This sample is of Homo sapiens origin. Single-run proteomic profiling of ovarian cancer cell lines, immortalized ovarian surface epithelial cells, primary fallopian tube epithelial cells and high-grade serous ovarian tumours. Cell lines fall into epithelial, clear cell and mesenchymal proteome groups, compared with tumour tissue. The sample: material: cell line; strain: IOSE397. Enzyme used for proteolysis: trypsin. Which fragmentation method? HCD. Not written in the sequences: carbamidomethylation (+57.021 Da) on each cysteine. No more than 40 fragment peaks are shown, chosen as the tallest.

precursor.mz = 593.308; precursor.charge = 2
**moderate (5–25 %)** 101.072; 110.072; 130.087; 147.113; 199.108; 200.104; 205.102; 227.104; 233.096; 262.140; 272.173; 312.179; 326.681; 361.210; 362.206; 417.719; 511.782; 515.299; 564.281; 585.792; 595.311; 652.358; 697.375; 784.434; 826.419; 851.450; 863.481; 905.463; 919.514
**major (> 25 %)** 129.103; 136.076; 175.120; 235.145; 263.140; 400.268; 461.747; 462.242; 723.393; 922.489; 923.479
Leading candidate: YVAQ(+0.98)AHDKPR
Probability: 95%
Calculated monoisotopic mass: 1184.5938 Da | Explained intensity: 63% | Backbone bonds with an ion: 7 of 9 | Protein's organism: Homo sapiens | Observed mass: 1184.601 Da
Ions assigned: immonium H = 110.072 | immonium Y = 136.076 | y1 = 175.120 | a2 = 235.145 | b2 = 263.140 | y2 = 272.173 | y5++ = 326.681 | y3 = 400.268 | y7-H2O++ = 417.719 | y8++ = 462.242 | y4 = 515.299 | y5 = 652.358 | y6 = 723.393 | y8-H2O = 905.463 | y8 = 923.479